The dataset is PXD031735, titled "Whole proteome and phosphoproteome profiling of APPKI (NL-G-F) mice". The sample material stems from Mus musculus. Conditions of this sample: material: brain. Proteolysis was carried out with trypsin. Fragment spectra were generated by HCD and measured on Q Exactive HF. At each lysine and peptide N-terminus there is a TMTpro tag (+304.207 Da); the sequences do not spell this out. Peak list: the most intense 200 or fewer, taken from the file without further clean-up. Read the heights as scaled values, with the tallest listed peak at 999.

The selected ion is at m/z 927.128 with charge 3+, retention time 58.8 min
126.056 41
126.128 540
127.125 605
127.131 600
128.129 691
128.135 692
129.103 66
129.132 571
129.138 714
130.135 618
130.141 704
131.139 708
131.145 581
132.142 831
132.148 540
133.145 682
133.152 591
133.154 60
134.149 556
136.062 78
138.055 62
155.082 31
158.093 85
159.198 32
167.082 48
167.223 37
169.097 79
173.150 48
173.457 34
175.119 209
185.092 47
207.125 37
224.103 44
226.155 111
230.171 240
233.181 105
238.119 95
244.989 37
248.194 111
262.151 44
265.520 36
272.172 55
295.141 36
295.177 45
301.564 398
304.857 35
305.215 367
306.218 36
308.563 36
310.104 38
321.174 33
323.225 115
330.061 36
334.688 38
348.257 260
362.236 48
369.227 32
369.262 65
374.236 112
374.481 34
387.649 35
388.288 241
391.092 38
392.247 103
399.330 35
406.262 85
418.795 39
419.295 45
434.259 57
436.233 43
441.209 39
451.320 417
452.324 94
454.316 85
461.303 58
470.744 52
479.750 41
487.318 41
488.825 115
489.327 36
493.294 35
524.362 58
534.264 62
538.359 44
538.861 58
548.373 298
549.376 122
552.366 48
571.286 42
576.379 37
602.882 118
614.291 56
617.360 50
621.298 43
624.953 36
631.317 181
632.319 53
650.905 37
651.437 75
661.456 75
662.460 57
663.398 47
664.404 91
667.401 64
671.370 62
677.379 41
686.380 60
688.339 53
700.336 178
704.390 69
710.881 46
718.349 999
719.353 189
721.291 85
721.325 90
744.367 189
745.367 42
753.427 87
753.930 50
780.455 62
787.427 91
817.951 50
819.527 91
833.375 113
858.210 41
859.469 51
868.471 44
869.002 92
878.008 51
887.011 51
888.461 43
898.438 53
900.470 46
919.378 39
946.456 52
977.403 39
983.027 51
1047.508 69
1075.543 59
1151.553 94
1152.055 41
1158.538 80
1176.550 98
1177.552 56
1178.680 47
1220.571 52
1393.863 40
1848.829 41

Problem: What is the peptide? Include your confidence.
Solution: KVAS[Phospho]VEEGDETLDSPGSQSR - secure, 99%

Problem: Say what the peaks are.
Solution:
175.119 y1
262.151 y2
534.264 y5
631.317 y6
718.349 y7
833.375 y8
946.456 y9
1047.508 y10
1176.550 y11
369.262 b1++
418.795 b2++
454.316 b3++
158.093 y1-NH3
614.291 y6-NH3
700.336 y7-H2O
1158.538 y11-H2O
488.825 b4-H3PO4++
538.359 b5-H3PO4++
602.882 b6-H3PO4++
667.401 b7-H3PO4++
753.427 b9-H3PO4++
817.951 b10-H3PO4++
868.471 b11-H3PO4++
305.215 whole tag
126.128 reporter
127.125 reporter
127.131 reporter
128.129 reporter
128.135 reporter
129.132 reporter
129.138 reporter
130.135 reporter
130.141 reporter
131.139 reporter
131.145 reporter
132.142 reporter
132.148 reporter
133.145 reporter
133.152 reporter
133.154 reporter
134.149 reporter
306.218 whole tag M+1
489.327 b4-H3PO4++ M+1
538.861 b5-H3PO4++ M+1
632.319 y6 M+1
719.353 y7 M+1
753.930 b9-H3PO4++ M+1
1177.552 y11 M+1

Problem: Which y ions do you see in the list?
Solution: y1, y2, y5, y6, y7, y8, y9, y10 and y11.

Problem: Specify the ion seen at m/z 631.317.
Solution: Ion: y6. m/z: 631.317. Corresponds to the last 6 residues (PGSQSR), charge 1+.

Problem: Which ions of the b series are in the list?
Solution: b1, b2 and b3.